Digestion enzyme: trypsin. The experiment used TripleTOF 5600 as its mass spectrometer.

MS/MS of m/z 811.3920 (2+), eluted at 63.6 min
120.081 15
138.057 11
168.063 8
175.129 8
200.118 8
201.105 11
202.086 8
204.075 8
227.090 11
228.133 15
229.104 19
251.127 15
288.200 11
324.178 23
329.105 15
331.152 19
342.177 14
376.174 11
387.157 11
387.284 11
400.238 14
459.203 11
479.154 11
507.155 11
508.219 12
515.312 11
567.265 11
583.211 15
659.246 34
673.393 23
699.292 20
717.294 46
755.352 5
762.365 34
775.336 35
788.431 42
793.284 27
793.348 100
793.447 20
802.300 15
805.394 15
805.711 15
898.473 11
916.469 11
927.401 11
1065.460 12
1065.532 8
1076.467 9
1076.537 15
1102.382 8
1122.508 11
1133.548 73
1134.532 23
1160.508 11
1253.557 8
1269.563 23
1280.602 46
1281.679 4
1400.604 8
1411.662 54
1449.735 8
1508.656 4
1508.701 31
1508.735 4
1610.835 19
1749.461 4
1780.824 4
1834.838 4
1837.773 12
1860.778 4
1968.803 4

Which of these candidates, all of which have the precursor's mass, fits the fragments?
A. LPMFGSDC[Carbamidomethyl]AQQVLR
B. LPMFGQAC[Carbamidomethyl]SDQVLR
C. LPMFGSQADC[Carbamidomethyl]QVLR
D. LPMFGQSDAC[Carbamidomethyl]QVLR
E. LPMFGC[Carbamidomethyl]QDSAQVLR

Which one? E, LPMFGC[Carbamidomethyl]QDSAQVLR.

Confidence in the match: 0.99
Annotation:
y10: 1133.55
y12: 1411.66
y11: 1280.60
y7: 788.43
y13: 1508.70
y6: 673.39
b3-H2O: 324.18
imm(F): 120.08
y9: 1076.54
y2: 288.20
y10++: 567.27
y8-H2O: 898.47
y8: 916.47